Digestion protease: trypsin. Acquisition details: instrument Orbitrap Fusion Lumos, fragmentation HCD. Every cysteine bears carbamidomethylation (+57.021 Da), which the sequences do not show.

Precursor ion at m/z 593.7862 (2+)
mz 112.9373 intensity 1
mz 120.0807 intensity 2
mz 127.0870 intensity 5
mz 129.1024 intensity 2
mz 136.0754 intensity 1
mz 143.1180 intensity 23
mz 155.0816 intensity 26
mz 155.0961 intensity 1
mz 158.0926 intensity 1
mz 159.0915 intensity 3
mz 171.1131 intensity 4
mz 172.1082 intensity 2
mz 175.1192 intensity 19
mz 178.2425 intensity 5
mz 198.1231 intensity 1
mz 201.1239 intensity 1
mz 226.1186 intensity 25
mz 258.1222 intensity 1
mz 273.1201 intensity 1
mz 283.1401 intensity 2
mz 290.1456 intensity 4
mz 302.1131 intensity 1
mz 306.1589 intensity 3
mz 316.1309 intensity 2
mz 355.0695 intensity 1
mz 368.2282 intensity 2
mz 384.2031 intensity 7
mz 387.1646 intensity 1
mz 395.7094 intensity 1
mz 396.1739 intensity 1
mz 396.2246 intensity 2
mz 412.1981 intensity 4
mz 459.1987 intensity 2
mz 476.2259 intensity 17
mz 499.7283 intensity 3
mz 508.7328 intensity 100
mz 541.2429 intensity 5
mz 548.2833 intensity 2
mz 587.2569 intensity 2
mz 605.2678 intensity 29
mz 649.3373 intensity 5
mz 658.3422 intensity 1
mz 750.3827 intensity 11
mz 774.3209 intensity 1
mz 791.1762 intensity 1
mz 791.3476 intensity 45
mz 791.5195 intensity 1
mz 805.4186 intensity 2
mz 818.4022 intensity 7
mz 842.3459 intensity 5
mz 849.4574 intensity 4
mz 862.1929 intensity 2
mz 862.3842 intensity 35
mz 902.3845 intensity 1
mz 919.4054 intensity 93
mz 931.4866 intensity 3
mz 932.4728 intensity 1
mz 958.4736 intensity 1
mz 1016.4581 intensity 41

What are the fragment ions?
175.1192 y1 +R, 290.1456 y2 +D, 476.2259 y3 +W, 605.2678 y4 +E, 791.3476 y5 +W, 396.1739 y5 2+, 862.3842 y6 +A, 919.4054 y7 +G, 1016.4581 y8 +P, 508.7328 y8 2+, 171.1131 b2 +GL, 396.2246 b5 +PGA, 158.0926 y1-NH3, 273.1201 y2-NH3, 459.1987 y3-NH3, 587.2569 y4-H2O, 774.3209 y5-NH3, 902.3845 y7-NH3, 499.7283 y8-H2O 2+, 143.1180 a2, 368.2282 a5, 127.0870 int(PG-CO), 155.0816 int(PG), 226.1186 int(PGA), 258.1222 int(AW), 302.1131 int(WD), 316.1309 int(WE), 387.1646 int(AWE), 412.1981 int(PGAW), 541.2429 int(PGAWE), 159.0915 W immonium

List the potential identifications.
GLPGAWEWDR (high, 99%)
Probable co-eluting peptide: LGFKDEQIVTTLEMR, 3+, precursor 593.98. Ions: 306.1589 y2, 548.2833 y4, 649.3373 y5, 750.3827 y6, 818.4022 b7, 931.4866 b8